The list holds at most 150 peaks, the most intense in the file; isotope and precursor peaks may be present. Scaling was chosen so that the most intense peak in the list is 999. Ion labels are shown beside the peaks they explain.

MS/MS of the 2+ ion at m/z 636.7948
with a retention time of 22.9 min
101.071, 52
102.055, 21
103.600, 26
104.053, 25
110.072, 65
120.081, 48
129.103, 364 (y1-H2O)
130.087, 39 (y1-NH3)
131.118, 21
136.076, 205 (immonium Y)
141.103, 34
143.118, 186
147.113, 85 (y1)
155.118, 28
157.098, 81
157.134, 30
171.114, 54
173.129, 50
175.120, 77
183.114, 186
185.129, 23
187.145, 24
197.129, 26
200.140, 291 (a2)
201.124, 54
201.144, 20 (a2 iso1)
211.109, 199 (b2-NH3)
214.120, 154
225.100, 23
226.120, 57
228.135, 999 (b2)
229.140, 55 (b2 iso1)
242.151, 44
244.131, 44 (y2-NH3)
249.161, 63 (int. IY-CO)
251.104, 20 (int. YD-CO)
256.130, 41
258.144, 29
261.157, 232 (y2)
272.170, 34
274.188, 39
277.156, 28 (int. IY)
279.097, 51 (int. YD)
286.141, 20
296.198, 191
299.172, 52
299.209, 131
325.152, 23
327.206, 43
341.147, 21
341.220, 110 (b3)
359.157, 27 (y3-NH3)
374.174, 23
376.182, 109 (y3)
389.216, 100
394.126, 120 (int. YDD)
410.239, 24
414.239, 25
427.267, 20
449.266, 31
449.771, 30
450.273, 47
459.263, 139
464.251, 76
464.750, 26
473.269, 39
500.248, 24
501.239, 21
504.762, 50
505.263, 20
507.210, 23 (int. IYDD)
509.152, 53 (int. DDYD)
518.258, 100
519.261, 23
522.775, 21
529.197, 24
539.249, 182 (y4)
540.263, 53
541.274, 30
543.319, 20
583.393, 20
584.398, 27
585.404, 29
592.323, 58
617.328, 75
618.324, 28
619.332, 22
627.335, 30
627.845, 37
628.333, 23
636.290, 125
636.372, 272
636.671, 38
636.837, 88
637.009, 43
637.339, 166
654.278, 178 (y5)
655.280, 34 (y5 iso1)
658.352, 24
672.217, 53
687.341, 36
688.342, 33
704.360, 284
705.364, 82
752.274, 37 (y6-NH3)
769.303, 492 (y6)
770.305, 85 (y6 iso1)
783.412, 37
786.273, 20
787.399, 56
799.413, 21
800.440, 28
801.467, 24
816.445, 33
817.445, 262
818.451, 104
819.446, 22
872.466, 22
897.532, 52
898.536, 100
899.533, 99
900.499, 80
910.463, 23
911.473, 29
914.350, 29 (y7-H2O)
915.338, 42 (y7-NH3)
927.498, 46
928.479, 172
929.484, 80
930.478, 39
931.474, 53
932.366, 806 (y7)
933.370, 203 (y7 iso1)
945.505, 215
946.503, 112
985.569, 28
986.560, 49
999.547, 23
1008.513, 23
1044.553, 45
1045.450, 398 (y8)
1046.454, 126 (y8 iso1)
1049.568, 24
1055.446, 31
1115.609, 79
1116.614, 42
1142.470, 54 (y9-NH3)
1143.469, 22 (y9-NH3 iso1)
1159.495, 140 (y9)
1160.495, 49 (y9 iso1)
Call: LNIYDDYDNK
Reliability: 0.99
Molecular formula: C56H81N13O21 | Calculated monoisotopic mass: 1271.5670 Da | Precursor error: +6.3 ppm | Matched intensity: 48% | Cleavages seen: 9 of 9 | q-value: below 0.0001 | Protein: Conserved hypothetical archaeal protein (MMP0344, Q6M0C7) | Protein positions: 83-92 | Species: Methanococcus maripaludis
Probable co-eluting peptide: GVGIQLSVENQK (2+), giving 157.098 -> b2, 214.120 -> b3, 327.206 -> b4, 389.216 -> y3, 518.258 -> y4, 617.328 -> y5, 704.360 -> y6, 817.445 -> y7, 945.505 -> y8, 1115.609 -> y10

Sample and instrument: Species in the dataset: Nitratidesulfovibrio vulgaris str. Hildenborough and Methanococcus maripaludis S2. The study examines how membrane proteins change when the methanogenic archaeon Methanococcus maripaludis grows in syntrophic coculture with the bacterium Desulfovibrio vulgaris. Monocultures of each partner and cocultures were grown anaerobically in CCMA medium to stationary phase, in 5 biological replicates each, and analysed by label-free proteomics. Sample conditions: material: whole cells; medium: CCMA medium, anaerobic, 37 °C; time: stationary phase. Proteolysis was carried out with trypsin. Spectra were acquired by HCD fragmentation; the instrument was Orbitrap Exploris 480.